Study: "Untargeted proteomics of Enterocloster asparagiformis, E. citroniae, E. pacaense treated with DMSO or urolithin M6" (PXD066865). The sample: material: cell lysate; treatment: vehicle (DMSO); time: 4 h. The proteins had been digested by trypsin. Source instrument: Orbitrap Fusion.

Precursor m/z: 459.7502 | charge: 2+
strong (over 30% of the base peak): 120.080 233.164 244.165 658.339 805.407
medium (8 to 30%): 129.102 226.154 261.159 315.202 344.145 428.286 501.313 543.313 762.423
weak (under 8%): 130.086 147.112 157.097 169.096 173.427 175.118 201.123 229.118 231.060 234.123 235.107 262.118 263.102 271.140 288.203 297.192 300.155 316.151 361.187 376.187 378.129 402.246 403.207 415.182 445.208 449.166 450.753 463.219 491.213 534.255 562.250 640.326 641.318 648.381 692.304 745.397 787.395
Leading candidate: LFDDIAPK
Conf.: 99%
Not ruled out: -
Elemental formula: C43H67N9O13; Precursor error: +0.0 ppm; Bonds covered: 7 of 7; Protein match: Large ribosomal subunit protein bL17 (rplQ, A0A3E2V8I2); Position in protein: 141-148; Residues whose order the peaks leave open: none
Annotation: 147.11 -> y1 +K, 244.17 -> y2 +P, 315.20 -> y3 +A, 428.29 -> y4 +I, 543.31 -> y5 +D, 658.34 -> y6 +D, 805.41 -> y7 +F, 403.21 -> y7^2, 261.16 -> b2 +LF, 376.19 -> b3 +D, 491.21 -> b4 +D, 129.10 -> y1-H2O, 130.09 -> y1-NH3, 226.15 -> y2-H2O, 297.19 -> y3-H2O, 640.33 -> y6-H2O, 641.32 -> y6-NH3, 787.40 -> y7-H2O, 233.16 -> a2, 463.22 -> a4, 169.10 -> int. AP, 201.12 -> int. DI-CO, 229.12 -> int. DI, 231.06 -> int. DD, 235.11 -> int. FD-CO, 263.10 -> int. FD, 300.16 -> int. DIA, 344.15 -> int. DDI, 378.13 -> int. FDD, 415.18 -> int. DDIA, 120.08 -> Imm-F
Probably mixed in: GVNFVNLR [z=2] - 157.10 -> b2, 175.12 -> y1, 271.14 -> b3, 288.20 -> y2, 402.25 -> y3, 501.31 -> y4, 648.38 -> y5, 762.42 -> y6